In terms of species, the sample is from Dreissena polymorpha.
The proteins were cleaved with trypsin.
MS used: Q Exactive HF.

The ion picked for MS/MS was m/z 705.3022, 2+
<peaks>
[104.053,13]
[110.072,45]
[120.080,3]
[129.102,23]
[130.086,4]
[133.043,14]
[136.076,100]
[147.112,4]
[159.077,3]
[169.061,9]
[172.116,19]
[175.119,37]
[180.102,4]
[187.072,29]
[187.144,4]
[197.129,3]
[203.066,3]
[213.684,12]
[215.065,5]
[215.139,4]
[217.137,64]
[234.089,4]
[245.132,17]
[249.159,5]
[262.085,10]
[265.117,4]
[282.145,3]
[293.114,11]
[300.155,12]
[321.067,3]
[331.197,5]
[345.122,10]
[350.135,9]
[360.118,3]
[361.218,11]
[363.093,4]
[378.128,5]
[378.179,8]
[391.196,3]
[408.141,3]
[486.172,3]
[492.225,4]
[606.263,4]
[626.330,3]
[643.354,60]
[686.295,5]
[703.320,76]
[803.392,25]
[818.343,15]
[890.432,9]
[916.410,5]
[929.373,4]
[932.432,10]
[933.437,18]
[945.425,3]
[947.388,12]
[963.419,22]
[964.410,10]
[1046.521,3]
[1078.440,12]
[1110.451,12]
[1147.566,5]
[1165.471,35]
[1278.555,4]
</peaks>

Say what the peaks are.
136.076: imm Y
703.320: y6
187.072: b2
129.102: y1-18
818.343: y7
133.043: imm C(cam)
1110.451: y9
947.388: y8
300.155: b3
169.061: b2-18
378.179: y3
686.295: y6-17
929.373: y8-18
147.112: y1
606.263: y5
130.086: y1-17
492.225: y4
408.141: YED internal
282.145: b3-18
486.172: PNNC[Carbamidomethyl] internal
159.077: a2

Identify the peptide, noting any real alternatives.
- EGLYEDPNNC[Carbamidomethyl]AK, probability 99%

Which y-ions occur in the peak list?
y1, y3, y4, y5, y6, y7, y8 and y9.

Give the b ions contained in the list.
b2 and b3.